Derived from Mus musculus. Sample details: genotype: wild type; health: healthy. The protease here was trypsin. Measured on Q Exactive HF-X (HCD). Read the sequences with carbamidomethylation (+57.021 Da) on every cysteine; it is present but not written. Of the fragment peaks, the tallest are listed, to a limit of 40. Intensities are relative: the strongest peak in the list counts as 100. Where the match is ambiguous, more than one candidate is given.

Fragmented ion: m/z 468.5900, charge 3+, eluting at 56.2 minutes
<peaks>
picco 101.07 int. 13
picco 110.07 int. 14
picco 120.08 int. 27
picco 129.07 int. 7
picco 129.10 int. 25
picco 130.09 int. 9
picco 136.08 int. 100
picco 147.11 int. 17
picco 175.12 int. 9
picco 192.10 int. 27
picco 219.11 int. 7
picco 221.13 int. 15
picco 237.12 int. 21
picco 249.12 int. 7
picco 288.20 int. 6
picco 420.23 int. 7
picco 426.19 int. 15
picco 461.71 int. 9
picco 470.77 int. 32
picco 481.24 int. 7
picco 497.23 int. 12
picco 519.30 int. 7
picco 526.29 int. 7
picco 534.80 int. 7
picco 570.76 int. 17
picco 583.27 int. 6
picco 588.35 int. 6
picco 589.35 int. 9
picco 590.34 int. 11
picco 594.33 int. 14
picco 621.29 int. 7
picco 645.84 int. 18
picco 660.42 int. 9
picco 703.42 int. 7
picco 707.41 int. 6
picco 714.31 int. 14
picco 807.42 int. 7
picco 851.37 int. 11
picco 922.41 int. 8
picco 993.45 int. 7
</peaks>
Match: ISEDKQLAVCLK - 90%
Theoretical neutral mass: 1402.7490 Da | Precursor error: -0.6 ppm | Measured neutral mass: 1402.748 Da
Fragment annotation: 147.11: y1; 420.23: y3; 519.30: y4; 590.34: y5; 703.42: y6; 645.84: y11++; 129.10: y1-H2O; 130.09: y1-NH3; 101.07: Imm-Q
Probably co-isolated: YTFAAHMDGTYK [z=3] - 583.27: y5; 714.31: y6; 851.37: y7; 922.41: y8; 993.45: y9